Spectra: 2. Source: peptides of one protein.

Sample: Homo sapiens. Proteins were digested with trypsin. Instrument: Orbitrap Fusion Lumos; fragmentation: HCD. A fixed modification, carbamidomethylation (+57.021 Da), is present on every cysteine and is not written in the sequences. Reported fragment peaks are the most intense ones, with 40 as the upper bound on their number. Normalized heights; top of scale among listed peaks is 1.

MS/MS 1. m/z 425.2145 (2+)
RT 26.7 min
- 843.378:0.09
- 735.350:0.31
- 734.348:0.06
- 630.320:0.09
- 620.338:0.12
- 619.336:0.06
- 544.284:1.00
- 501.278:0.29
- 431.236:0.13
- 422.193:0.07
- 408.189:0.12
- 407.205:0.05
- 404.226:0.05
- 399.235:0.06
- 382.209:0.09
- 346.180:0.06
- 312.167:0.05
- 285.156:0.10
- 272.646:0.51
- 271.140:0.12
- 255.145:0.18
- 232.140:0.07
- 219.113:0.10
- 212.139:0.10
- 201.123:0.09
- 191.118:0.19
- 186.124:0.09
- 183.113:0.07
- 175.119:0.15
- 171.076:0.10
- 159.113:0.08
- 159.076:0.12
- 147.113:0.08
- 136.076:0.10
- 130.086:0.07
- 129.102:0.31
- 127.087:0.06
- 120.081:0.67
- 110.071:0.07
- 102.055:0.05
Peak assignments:
imm(F) 120.08
b2 159.08
y1 175.12
y2 232.14
y6^2 272.65
y7^2 346.18
y6 544.28
Top candidate: TGFPGSAGR [0.95]

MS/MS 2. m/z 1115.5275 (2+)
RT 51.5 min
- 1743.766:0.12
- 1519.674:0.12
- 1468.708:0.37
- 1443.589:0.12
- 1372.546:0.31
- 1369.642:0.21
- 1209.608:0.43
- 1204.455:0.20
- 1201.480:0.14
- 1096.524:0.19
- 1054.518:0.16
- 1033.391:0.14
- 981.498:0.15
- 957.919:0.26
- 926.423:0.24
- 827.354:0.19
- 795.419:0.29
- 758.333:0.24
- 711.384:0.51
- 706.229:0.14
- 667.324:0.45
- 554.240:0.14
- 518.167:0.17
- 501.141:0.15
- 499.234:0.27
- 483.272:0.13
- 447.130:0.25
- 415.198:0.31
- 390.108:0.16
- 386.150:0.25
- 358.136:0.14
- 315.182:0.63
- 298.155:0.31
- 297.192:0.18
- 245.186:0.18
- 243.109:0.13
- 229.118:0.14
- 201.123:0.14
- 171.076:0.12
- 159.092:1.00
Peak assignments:
imm(W) 159.09
a2 201.12
b2 229.12
internal-NGA 243.11
y2 245.19
internal-KPA 297.19
internal-WK 315.18
internal-DNGA 358.14
internal-PCQ 386.15
internal-CDN 390.11
b3 415.20
internal-CDNG 447.13
internal-WKPA 483.27
internal-PCQI 499.23
internal-PAPCQ 554.24
internal-PAPCQI 667.32
b6 711.38
internal-PCQICV 758.33
b16^2 957.92
b9 1096.52
b10 1209.61
b11 1369.64
b12 1468.71
y13 1519.67
b14 1743.77
Top candidate: DIWKPAPCQICVCDNGAIL [0.99]

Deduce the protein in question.
Collagen alpha-2(V) chain (COL5A2, P05997).

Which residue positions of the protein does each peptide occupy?
DIWKPAPCQICVCDNGAIL (52-70), TGFPGSAGR (908-916).

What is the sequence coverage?
28 of the 1499 residues, or 2%.